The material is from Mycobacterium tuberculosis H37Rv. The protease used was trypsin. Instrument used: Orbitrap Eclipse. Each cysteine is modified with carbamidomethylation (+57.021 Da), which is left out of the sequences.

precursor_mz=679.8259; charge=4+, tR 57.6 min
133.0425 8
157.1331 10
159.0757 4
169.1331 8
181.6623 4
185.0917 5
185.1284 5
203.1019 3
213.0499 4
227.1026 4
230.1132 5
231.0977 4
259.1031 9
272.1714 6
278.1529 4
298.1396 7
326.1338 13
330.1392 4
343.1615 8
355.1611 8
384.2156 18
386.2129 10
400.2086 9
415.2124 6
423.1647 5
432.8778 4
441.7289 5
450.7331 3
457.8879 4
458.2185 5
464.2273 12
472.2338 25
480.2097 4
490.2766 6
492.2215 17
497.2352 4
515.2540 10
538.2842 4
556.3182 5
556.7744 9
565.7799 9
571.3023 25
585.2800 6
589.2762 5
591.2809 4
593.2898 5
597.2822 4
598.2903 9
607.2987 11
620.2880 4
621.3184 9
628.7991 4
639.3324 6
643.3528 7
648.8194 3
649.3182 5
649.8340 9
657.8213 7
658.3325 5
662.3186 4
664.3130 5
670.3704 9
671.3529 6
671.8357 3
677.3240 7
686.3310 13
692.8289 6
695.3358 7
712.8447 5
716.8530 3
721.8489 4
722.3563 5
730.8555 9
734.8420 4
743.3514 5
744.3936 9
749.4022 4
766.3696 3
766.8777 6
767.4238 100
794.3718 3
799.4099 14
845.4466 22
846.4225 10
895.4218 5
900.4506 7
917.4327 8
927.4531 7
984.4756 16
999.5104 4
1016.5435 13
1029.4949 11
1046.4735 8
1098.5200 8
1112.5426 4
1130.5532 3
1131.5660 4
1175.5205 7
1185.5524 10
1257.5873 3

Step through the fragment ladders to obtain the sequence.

The neutral mass is 2715.274 Da for the 4+ precursor at m/z 679.8259.

y series read C-terminus first; origin at water plus a proton (19.018):
y2 278.1529: +259.1351 = a gap consistent with K + M
y3 415.2124: +137.0595 = H
y4 472.2338: +57.0214 = G
y5 571.3023: +99.0685 = V
y6 670.3704: +99.0681 = V
y7 767.4238: +97.0534 = P
y8 927.4531: +160.0293 = C(+57.02)
y9 984.4756: +57.0225 = G
y10 1098.5200: +114.0444 = N
y11 1185.5524: +87.0324 = S
From the last y ion to the whole peptide (MH+): 1530.73 = unidentified residues

Start at 1.007 (a proton) and follow the b series from the N-terminus:
b2 227.1026: +226.0953 = a gap consistent with E + P
b3 355.1611: +128.0585 = Q
b4 492.2215: +137.0604 = H
b5 589.2762: +97.0547 = P
b6 686.3310: +97.0548 = P
b7 799.4099: +113.0789 = L/I
b8 900.4506: +101.0407 = T
b9 1029.4949: +129.0443 = E
b10 1130.5532: +101.0583 = T

The complement of y 1185.5524 lies 401.18 from b 1130.5532: unidentified residues

Combined: [226.0953]QHPPLTET[401.18]SNGCPVVGH[259.1351]. These steps give only the mass of each gap. Each L may be isoleucine.

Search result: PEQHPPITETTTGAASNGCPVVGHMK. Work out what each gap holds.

- PE: calculated 226.095, observed 226.0953
- TTGAA: calculated 401.191, observed 401.18
- MK: calculated 259.135, observed 259.1351
Its calculated mass is 2715.274 Da, and the precursor gives 2715.274.

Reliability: secure
Fragment matches: 133.0425 is immonium C(cam), 159.0757 is internal TG, 185.0917 is internal TT-H2O, 203.1019 is internal TT, 227.1026 is b2, 230.1132 is internal TGA, 231.0977 is internal TE, 259.1031 is internal SNG, 278.1529 is y2, 330.1392 is internal ASNG, 355.1611 is b3, 384.2156 is y7++, 400.2086 is b7++, 415.2124 is y3, 441.7289 is b8-H2O++, 450.7331 is b8++, 464.2273 is y8++, 472.2338 is y4, 490.2766 is internal PVVGH, 492.2215 is b4, 515.2540 is b9++, 538.2842 is internal PPITE, 556.7744 is b10-H2O++, 565.7799 is b10++, 571.3023 is y5, 589.2762 is b5, 607.2987 is b11-H2O++, 620.2880 is y12-NH3++, 621.3184 is internal PVVGHM, 628.7991 is y12++, 639.3324 is internal PPITET, 657.8213 is b12-H2O++, 658.3325 is a6, 664.3130 is y13++, 670.3704 is y6, 686.3310 is b6, 692.8289 is y14++, 695.3358 is b13++, 721.8489 is b14-H2O++, 722.3563 is b14-H2O++ isotope, 730.8555 is b14++, 734.8420 is y15-NH3++, 743.3514 is y15++, 766.3696 is b15++, 766.8777 is b15++ isotope, 767.4238 is y7, 799.4099 is b7, 895.4218 is b18++, 900.4506 is b8, 927.4531 is y8, 984.4756 is y9, 1029.4949 is b9, 1098.5200 is y10, 1112.5426 is b10-H2O, 1130.5532 is b10, 1131.5660 is b10 isotope, 1185.5524 is y11